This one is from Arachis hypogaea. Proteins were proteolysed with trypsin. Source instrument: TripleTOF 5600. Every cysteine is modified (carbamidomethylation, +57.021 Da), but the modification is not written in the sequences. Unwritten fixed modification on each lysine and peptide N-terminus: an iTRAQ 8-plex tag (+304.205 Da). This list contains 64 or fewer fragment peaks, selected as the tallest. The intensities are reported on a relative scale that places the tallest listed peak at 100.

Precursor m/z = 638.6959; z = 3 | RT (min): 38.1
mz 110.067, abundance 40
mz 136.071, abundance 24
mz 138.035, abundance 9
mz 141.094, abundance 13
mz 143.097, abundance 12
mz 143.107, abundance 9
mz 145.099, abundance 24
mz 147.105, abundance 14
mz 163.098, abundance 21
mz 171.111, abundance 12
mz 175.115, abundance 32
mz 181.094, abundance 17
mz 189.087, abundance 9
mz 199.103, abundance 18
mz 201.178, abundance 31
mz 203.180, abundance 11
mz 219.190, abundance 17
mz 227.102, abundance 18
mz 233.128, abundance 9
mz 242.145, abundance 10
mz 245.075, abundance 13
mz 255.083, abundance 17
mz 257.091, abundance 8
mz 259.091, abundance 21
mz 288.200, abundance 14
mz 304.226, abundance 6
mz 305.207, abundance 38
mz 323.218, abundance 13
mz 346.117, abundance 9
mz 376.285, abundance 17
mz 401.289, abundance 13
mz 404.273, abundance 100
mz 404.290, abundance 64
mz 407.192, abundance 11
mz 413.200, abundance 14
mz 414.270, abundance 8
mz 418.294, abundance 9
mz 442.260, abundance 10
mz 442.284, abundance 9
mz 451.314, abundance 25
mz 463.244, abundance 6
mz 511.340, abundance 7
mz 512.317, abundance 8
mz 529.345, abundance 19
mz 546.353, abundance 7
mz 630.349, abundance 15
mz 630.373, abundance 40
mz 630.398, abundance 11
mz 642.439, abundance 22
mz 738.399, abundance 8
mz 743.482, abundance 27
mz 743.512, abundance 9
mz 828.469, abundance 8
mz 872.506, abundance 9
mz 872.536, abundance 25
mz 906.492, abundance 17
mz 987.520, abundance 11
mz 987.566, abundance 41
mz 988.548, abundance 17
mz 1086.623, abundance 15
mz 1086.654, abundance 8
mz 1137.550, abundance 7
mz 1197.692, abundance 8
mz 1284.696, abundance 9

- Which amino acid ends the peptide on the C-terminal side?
  Arginine (R).

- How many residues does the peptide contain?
  14 residues.

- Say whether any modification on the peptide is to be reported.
  No modifications to list.

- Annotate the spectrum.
  175.115  y1 +R
288.200  y2 +L
401.289  y3 +I
529.345  y4 +Q
642.439  y5 +I
743.482  y6 +T
872.506  y7 +E
987.566  y8 +D
1086.623  y9 +V
1284.696  y11 +PT
404.273  b1 +V
630.373  b3 +PE
828.469  b5 +PT
512.317  y4-NH3
376.285  a1
413.200  internal PTVD

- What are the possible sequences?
    VPEPTVDETIQILR: confident, 99%

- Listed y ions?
  y1, y2, y3, y4, y5, y6, y7, y8, y9 and y11.

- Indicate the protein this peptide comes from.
  UVR domain-containing protein (Ahy_B03g063911, A0A444ZYU1), residues 348 to 361 (shared; other genes: 1).